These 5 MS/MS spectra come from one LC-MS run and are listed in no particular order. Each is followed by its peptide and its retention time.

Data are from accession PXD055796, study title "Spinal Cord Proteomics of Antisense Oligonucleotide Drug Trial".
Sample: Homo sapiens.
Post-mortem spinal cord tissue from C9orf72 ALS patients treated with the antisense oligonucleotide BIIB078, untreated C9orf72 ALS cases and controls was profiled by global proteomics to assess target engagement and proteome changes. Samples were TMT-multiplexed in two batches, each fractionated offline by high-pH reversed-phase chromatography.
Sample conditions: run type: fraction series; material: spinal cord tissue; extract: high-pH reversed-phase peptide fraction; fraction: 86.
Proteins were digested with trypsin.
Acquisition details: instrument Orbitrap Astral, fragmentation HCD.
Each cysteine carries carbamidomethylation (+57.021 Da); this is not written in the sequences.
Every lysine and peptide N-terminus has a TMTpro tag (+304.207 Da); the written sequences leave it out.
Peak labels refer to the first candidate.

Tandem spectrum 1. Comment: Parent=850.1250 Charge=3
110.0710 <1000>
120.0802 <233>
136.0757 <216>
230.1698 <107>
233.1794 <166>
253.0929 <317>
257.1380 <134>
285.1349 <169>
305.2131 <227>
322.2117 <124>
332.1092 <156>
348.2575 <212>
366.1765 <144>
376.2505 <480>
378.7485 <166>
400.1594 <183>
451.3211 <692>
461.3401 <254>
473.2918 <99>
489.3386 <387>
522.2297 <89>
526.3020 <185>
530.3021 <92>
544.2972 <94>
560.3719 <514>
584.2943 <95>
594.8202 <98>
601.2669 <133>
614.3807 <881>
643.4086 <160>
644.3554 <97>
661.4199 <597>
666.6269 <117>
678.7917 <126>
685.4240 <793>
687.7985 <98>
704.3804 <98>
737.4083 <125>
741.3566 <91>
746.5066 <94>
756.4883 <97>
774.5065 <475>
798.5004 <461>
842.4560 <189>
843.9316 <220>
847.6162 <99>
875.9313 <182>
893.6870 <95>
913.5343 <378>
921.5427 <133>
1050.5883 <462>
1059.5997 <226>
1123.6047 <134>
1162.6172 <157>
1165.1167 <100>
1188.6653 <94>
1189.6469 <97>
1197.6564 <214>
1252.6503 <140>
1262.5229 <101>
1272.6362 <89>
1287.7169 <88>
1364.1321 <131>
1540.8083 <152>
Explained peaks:
- 451.3211: y(1)
- 614.3807: y(2)
- 685.4240: y(3)
- 798.5004: y(4)
- 913.5343: y(5)
- 1050.5883: y(6)
- 1197.6564: y(7)
- 1540.8083: y(10)
- 376.2505: b(1)
- 489.3386: b(2)
- 560.3719: b(3)
- 661.4199: b(4)
- 774.5065: b(5)
- 921.5427: b(6)
- 1123.6047: b(8)
- 1252.6503: b(9)
- 875.9313: b(13)^2
- 704.3804: y(9)-H2O^2
- 643.4086: b(4)-H2O
- 756.4883: b(5)-H2O
- 1059.5997: b(8)-CH4SO
- 1287.7169: b(10)-CH4SO
- 348.2575: a(1)
- 461.3401: a(2)
- 746.5066: a(5)
- 253.0929: internal-HD
- 257.1380: internal-FH-CO
- 285.1349: internal-FH
- 332.1092: internal-SDE
- 366.1765: internal-HDI
- 400.1594: internal-FHD
- 110.0710: H immonium
- 120.0802: F immonium
- 136.0757: Y immonium
- 305.2131: intact tag
What it could be:
1. AIATLM[+15.9949]SDEVFHDIAYK, probability 99%
Recorded at 11.4 min

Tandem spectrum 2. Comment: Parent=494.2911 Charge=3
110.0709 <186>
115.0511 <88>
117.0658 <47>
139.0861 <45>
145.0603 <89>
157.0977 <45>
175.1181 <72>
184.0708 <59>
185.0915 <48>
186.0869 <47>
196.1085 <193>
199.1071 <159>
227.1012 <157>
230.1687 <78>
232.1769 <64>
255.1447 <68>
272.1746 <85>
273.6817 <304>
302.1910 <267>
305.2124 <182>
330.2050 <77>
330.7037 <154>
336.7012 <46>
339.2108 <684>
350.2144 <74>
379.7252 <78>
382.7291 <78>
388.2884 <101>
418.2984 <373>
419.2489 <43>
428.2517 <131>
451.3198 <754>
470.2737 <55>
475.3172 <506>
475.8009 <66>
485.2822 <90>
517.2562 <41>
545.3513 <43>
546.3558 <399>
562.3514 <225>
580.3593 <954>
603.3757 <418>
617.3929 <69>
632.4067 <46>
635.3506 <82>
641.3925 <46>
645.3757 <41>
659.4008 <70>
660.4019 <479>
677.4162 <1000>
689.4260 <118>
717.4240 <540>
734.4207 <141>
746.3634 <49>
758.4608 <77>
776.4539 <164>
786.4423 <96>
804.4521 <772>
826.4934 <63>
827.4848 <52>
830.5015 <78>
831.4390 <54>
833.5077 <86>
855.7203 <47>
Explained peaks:
- 451.3198: y(1)
- 580.3593: y(2)
- 677.4162: y(3)
- 339.2108: y(3)^2
- 382.7291: y(4)^2
- 418.2984: b(1)
- 475.3172: b(2)
- 546.3558: b(3)
- 603.3757: b(4)
- 660.4019: b(5)
- 717.4240: b(6)
- 804.4521: b(7)
- 562.3514: y(2)-H2O
- 659.4008: y(3)-H2O
- 330.2050: y(3)-H2O^2
- 330.7037: y(3)-NH3^2
- 786.4423: b(7)-H2O
- 632.4067: a(5)
- 689.4260: a(6)
- 776.4539: a(7)
- 115.0511: internal-GG
- 117.0658: internal-GS-CO
- 145.0603: internal-GS
- 157.0977: internal-SP-CO
- 185.0915: internal-SP
- 186.0869: internal-GAG
- 199.1071: internal-PE-CO
- 227.1012: internal-PE
- 305.2124: intact tag
What it could be:
1. LGAGGGSPEK, probability 99%
Recorded at 2.6 min

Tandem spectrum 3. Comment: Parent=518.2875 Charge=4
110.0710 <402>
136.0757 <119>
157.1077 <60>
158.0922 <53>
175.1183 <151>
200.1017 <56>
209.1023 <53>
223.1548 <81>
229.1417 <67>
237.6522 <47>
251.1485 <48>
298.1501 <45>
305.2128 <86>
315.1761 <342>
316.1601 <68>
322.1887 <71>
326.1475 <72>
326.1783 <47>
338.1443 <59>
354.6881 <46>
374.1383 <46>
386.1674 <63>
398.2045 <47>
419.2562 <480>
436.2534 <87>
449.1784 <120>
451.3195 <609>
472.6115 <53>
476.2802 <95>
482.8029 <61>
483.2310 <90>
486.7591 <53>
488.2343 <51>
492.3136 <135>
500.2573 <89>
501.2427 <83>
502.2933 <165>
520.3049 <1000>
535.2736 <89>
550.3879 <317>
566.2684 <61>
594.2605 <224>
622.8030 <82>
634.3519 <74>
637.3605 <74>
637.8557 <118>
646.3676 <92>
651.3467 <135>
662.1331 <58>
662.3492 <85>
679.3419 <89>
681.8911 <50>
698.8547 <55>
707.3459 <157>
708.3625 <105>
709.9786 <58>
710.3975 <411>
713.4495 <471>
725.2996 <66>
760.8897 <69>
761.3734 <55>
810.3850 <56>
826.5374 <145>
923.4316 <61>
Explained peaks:
- 451.3195: y(1)
- 550.3879: y(2)
- 713.4495: y(3)
- 826.5374: y(4)
- 646.3676: y(8)^2
- 681.8911: y(9)^2
- 710.3975: y(10)^2
- 419.2562: b(1)
- 520.3049: b(2)
- 651.3467: b(3)
- 708.3625: b(4)
- 622.8030: b(9)^2
- 679.3419: b(10)^2
- 637.3605: y(8)-H2O^2
- 637.8557: y(8)-NH3^2
- 502.2933: b(2)-H2O
- 492.3136: a(2)
- 200.1017: internal-AQ
- 209.1023: internal-AH
- 223.1548: internal-HI-CO
- 251.1485: internal-HI
- 322.1887: internal-AHI
- 338.1443: internal-EAH
- 386.1674: internal-GAQE
- 110.0710: H immonium
- 136.0757: Y immonium
- 305.2128: intact tag
What it could be:
1. NTMGAQEAHIYVK, probability 99%
Recorded at 4.0 min

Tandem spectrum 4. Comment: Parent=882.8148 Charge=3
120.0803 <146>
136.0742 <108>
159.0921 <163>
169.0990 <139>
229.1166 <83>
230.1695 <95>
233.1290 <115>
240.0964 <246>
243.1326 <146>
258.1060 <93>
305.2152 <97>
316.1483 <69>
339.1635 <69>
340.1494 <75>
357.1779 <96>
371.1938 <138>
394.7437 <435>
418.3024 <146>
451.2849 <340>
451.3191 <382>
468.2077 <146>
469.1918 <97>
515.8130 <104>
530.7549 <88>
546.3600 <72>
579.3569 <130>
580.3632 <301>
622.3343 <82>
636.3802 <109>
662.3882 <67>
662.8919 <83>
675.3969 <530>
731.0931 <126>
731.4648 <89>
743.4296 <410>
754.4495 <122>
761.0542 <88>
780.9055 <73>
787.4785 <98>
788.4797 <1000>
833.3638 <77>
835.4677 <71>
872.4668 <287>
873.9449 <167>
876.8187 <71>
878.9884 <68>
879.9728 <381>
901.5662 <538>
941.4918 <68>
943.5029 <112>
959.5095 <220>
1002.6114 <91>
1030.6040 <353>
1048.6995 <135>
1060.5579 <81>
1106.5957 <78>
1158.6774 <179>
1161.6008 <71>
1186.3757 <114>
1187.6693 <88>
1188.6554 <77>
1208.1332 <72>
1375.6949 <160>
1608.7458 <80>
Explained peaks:
- 451.3191: y(1)
- 580.3632: y(2)
- 743.4296: y(3)
- 872.4668: y(4)
- 959.5095: y(5)
- 1060.5579: y(6)
- 1161.6008: y(7)
- 1375.6949: y(9)
- 418.3024: b(1)
- 546.3600: b(2)
- 675.3969: b(3)
- 788.4797: b(4)
- 901.5662: b(5)
- 1030.6040: b(6)
- 1158.6774: b(7)
- 941.4918: y(5)-H2O
- 622.3343: y(8)-NH3^2
- 1002.6114: a(6)
- 876.8187: precursor-H2O^3
- 229.1166: internal-LD
- 243.1326: internal-EI
- 316.1483: internal-DVT
- 357.1779: internal-QLD
- 371.1938: internal-QEI
- 136.0742: Y immonium
- 305.2152: intact tag
What it could be:
1. IQEIIEQLDVTTSEYEK, probability 99%
Recorded at 15.3 min

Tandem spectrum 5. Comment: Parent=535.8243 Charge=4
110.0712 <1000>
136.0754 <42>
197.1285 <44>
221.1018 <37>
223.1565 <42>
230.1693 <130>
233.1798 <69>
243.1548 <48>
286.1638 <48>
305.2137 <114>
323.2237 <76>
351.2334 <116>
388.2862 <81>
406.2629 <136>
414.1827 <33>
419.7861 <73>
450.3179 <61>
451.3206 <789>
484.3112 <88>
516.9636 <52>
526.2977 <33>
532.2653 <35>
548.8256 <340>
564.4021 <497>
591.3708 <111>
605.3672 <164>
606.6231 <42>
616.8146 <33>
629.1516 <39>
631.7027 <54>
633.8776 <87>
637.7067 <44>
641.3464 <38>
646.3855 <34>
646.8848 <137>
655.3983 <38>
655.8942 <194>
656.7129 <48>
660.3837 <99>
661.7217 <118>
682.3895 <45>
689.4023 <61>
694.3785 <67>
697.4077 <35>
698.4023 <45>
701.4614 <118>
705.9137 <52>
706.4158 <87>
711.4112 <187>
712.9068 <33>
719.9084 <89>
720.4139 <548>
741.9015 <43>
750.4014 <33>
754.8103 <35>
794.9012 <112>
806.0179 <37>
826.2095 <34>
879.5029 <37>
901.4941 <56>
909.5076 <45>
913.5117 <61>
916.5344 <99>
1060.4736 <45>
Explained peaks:
- 451.3206: y(1)
- 564.4021: y(2)
- 701.4614: y(3)
- 351.2334: y(3)^2
- 406.2629: b(1)
- 419.7861: b(2)^2
- 484.3112: b(3)^2
- 548.8256: b(4)^2
- 605.3672: b(5)^2
- 655.8942: b(6)^2
- 720.4139: b(7)^2
- 526.2977: b(8)^3
- 646.8848: b(6)-H2O^2
- 711.4112: b(7)-H2O^2
- 110.0712: H immonium
- 305.2137: intact tag
What it could be:
1. TKEELTEHIK, probability 99%
Recorded at 3.7 min